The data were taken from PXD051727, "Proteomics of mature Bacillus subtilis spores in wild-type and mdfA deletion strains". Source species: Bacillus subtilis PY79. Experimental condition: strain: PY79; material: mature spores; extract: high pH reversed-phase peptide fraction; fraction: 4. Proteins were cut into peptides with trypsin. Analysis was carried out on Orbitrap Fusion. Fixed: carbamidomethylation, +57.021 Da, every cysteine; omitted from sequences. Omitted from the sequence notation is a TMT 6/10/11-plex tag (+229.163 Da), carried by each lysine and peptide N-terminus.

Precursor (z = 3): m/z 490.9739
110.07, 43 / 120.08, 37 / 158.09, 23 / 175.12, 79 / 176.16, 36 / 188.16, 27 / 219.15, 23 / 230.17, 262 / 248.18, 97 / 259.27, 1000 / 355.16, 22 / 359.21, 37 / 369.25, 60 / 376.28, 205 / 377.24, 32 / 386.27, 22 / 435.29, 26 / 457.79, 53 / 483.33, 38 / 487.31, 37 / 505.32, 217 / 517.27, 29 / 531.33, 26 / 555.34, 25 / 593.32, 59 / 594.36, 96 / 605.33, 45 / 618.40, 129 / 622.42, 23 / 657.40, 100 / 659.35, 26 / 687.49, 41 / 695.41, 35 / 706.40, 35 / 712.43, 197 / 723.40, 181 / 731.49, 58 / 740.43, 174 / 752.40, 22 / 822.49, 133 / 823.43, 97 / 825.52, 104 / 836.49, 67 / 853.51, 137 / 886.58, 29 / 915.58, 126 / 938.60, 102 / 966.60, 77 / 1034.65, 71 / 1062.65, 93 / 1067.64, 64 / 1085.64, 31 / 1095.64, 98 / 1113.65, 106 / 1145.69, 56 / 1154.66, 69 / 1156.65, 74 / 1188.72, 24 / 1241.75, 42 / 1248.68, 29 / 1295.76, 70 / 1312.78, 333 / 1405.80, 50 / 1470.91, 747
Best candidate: RPQELIEK, 0.99
Formula: C60[13C]8H117N15[15N]2O18 | Error: +1.8 ppm | Explained intensity: 47% | Bond coverage: 6 of 7 | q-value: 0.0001 | Source protein: PTS system fructose-specific EIIABC component (fruA, P71012) | Location: 257-264 | Neutral mass: 1469.900 Da | Residues the ladder does not order: Q3-E4
Peak annotations:
1470.91 → parent
230.17 → intact tag
505.32 → y2
376.28 → y1
712.43 → a4
723.40 → b4-NH3
740.43 → b4
853.51 → b5
618.40 → y3
825.52 → a5
938.60 → a6
1095.64 → b7
594.36 → b3-NH3
966.60 → b6
836.49 → b5-NH3
1067.64 → y7-H2O
731.49 → y4
483.33 → b2
487.31 → y2-H2O
1085.64 → y7
355.16 → int(PQE)
386.27 → b1